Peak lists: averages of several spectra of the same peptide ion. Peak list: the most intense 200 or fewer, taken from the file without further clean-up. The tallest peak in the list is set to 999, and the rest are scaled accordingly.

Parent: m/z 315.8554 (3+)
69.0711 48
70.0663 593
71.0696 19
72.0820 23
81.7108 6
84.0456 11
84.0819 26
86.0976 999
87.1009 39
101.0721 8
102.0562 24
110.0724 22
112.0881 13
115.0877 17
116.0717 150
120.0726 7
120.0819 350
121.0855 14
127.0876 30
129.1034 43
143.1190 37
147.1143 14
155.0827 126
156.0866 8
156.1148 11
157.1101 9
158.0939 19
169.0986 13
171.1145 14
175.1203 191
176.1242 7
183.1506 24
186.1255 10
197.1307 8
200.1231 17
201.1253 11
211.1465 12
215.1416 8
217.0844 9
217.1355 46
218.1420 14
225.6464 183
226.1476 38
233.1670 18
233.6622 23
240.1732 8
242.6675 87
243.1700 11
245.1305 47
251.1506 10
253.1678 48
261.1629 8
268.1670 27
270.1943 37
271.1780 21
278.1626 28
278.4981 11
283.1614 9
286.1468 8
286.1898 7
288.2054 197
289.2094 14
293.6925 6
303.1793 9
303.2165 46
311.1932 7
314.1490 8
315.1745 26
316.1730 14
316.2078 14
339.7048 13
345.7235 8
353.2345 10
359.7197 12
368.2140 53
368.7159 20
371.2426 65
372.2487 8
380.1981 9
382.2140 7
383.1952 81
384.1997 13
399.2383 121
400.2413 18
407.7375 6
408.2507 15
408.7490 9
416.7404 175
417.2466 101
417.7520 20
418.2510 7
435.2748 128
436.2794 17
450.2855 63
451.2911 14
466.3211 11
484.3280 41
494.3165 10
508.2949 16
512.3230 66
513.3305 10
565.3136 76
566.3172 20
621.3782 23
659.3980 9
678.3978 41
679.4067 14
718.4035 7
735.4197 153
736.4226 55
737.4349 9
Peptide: IPGLDFKR
Confidence: confident, 99%
Close rivals: none
Modified residues: none; Formula: C44H72N12O11; Calculated mass: 944.5444 Da; Share of listed intensity explained: 69%
Annotated peaks: y1 = 175.1203, y2 = 303.2165, y3 = 450.2855, y3^2 = 225.6464, y4 = 565.3136, y4^2 = 283.1614, y5 = 678.3978, y5^2 = 339.7048, y6 = 735.4197, y6^2 = 368.2140, y7^2 = 416.7404, y7^3 = 278.1626, b2 = 211.1465, b3 = 268.1670, y1-H2O = 157.1101, y1-NH3 = 158.0939, y2-NH3 = 286.1898, y3-NH3^2 = 217.1355, y7-H2O^2 = 407.7375, a2 = 183.1506, a3 = 240.1732, int. PG-CO = 127.0876, int. GL-CO = 143.1190, int. PG = 155.0827, int. GL = 171.1145, int. GLD = 286.1468, int. PGLD = 383.1952, immonium P = 70.0663, immonium K-NH3 = 84.0819, immonium L/I = 86.0976, immonium R-NH3 = 112.0881, immonium F = 120.0819, immonium P+i = 71.0696, immonium L/I+i = 87.1009, immonium F+i = 121.0855, int. PG+i = 156.0866, y1+i = 176.1242, y3^2+i = 226.1476, y7^3+i = 278.4981, y6^2+i = 368.7159, int. PGLD+i = 384.1997, y7^2+i = 417.2466, y7^2+2i = 417.7520, y7^2+3i = 418.2510, y3+i = 451.2911, y4+i = 566.3172, y5+i = 679.4067, y6+i = 736.4226, y6+2i = 737.4349

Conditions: Species: Escherichia coli. Precursors were fragmented using HCD.